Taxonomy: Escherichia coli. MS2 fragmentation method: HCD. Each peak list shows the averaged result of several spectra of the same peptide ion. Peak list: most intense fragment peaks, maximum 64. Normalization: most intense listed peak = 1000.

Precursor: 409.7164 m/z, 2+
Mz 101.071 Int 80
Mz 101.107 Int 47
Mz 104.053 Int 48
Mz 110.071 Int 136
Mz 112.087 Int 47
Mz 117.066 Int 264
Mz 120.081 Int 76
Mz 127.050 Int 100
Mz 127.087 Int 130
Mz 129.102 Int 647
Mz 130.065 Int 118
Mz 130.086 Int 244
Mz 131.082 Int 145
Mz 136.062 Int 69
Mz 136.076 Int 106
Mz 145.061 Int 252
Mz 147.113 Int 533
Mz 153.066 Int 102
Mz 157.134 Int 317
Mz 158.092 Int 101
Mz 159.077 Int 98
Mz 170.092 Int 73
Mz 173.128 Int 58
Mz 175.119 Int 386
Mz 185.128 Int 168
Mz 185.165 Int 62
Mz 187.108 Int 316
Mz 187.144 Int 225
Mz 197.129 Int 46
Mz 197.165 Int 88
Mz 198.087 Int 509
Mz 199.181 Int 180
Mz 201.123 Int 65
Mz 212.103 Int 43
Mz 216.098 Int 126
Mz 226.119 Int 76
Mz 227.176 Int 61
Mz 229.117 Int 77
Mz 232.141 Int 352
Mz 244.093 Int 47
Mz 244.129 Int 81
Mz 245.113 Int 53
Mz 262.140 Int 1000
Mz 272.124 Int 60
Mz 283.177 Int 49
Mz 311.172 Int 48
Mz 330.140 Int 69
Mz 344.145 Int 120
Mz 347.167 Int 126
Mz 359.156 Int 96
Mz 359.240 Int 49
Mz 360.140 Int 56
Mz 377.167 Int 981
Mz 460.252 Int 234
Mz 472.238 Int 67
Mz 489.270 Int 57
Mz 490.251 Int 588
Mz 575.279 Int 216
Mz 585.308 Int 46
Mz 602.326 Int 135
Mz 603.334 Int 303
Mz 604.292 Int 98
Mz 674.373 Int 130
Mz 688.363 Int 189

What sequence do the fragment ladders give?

Since the precursor at m/z 409.7164 has charge 2+, its neutral mass is 817.418 Da.

The y-ion series, read from the C-terminus, with a start of 19.018 (water plus a proton):
y1 147.113: +128.095 = K
y2 262.140: +115.027 = D
y3 377.167: +115.027 = a mass that would fit D
y4 490.251: +113.084 = L/I
y5 603.334: +113.083 = L/I
y6 674.373: +71.039 = A
Last y ion to whole peptide (MH+): 144.05 = maybe G + S; order not shown

We read the b series from the N-terminus, starting from a proton (1.007):
b2 145.061: +144.054 = maybe G + S; order not shown
b3 216.098: +71.037 = A

So far the sequence reads [144.054]ALL[115.027]DK, with masses in place of the unread parts. L is written for L/I.

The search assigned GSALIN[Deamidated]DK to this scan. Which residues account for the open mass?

144.054 Da is GS, whose residues add up to 144.053.
115.027 Da is N[Deamidated], whose residues add up to 115.027.
The whole peptide comes to 817.418 Da, against 817.418 measured.

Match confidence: high
Marked peaks:
147.11	y1
262.14	y2
377.17	y3
490.25	y4
603.33	y5
674.37	y6
145.06	b2
216.10	b3
129.10	y1-H2O
130.09	y1-NH3
244.13	y2-H2O
245.11	y2-NH3
359.16	y3-H2O
360.14	y3-NH3
472.24	y4-H2O
127.05	b2-H2O
198.09	b3-H2O
311.17	b4-H2O
117.07	a2
131.08	internal-SA-CO
157.13	internal-AL-CO
159.08	internal-SA
185.13	internal-AL
199.18	internal-LI-CO
201.12	internal-IN[Deamidated]-CO
227.18	internal-LI
229.12	internal-IN[Deamidated]
344.15	internal-IN[Deamidated]D
101.11	imm K